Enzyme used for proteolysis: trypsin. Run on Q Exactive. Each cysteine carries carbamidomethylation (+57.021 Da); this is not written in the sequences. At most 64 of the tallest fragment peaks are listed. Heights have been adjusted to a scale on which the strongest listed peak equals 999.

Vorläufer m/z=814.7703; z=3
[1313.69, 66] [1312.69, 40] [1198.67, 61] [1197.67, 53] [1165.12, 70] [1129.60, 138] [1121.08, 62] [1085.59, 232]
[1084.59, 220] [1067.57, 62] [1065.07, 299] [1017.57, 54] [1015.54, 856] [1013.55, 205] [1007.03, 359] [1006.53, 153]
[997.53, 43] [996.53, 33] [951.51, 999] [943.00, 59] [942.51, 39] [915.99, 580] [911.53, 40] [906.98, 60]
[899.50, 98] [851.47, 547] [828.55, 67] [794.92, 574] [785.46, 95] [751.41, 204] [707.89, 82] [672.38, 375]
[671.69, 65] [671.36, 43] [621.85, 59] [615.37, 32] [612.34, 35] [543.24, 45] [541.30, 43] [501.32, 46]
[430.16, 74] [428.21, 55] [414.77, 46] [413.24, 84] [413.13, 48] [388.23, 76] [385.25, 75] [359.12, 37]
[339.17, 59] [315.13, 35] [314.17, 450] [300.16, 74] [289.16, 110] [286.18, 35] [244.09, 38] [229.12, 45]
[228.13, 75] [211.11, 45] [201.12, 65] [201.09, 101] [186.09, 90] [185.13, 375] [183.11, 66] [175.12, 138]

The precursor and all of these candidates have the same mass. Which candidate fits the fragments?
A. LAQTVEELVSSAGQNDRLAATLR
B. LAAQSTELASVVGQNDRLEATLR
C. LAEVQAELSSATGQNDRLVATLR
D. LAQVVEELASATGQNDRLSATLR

C fits best. Compare the matched b and y ions: 4 for A, 4 for B, 20 for C and 4 for D.

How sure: 99%
Ions assigned: y1 at 175.12; y7 at 828.55; y7++ at 414.77; y11++ at 621.85; y12++ at 672.38; y13++ at 707.89; y14++ at 751.41; y15++ at 794.92; y16++ at 851.47; y17++ at 915.99; y18++ at 951.51; y19++ at 1015.54; y20++ at 1065.07; y21++ at 1129.60; y22++ at 1165.12; b2 at 185.13; b3 at 314.17; b4 at 413.24; b5 at 541.30; b6 at 612.34; y17-H2O++ at 906.98; y18-H2O++ at 942.51; y18-NH3++ at 943.00; y19-H2O++ at 1006.53; y19-NH3++ at 1007.03; y21-NH3++ at 1121.08; a3 at 286.18; a4 at 385.25; int(LS-H2O) at 183.11; int(AE) at 201.09; int(LS) at 201.12; int(EV-H2O) at 211.11; int(VQ) at 228.13; int(EV) at 229.12; int(AEV) at 300.16; int(AEVQ) at 428.21
Further peaks fit a co-eluting peptide: ANEDLANNIGNLVNR [z=2] - b2 at 186.09; y2 at 289.16; b3 at 315.13; y3 at 388.23; b4 at 430.16; y4 at 501.32; b5 at 543.24; y7 at 785.46; y8 at 899.50; y9 at 1013.55; y10 at 1084.59; y11 at 1197.67